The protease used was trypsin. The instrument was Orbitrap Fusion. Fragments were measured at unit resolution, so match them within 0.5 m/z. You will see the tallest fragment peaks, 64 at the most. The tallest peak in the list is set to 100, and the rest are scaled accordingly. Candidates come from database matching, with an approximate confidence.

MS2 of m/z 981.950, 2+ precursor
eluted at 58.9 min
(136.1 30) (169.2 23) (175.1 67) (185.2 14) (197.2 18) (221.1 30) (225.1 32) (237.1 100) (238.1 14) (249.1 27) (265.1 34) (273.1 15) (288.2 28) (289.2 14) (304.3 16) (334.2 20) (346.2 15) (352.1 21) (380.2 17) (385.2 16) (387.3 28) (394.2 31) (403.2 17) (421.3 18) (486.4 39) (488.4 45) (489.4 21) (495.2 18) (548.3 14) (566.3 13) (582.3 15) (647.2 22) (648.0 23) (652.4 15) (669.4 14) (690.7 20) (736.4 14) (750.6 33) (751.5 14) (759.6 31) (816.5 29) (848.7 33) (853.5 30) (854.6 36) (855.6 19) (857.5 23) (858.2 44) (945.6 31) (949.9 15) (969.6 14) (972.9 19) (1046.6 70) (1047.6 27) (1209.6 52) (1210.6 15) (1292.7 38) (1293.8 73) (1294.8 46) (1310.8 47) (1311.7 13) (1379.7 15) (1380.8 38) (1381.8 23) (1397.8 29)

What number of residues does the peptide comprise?
The peptide has 17 residues.

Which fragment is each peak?
y_1: 175.1
y_2: 288.2
y_3: 387.3
y_4: 486.4
y_7: 816.5
y_8: 945.6
y_9: 1046.6
y_10: 1209.6
y_11: 1310.8
y_12: 1397.8
b_2: 265.1
b_3: 380.2
b_4: 495.2
b_5: 566.3
y_12-18: 1379.7
y_12-17: 1380.8
b_5-18: 548.3
b_7-18: 736.4
a_2: 237.1
a_3: 352.1
precursor-18^2: 972.9
imm. Y: 136.1
y_9 iso1: 1047.6
y_10 iso1: 1210.6
y_11 iso1: 1311.7
y_12-17 iso1: 1381.8

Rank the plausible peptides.
TYDDASTYTENTDVVIR
Confidence: 99%
Next best: none found

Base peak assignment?
m/z 237.1 represents a_2, namely the first 2 residues (TY), charge 1+, minus CO.

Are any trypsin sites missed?
No.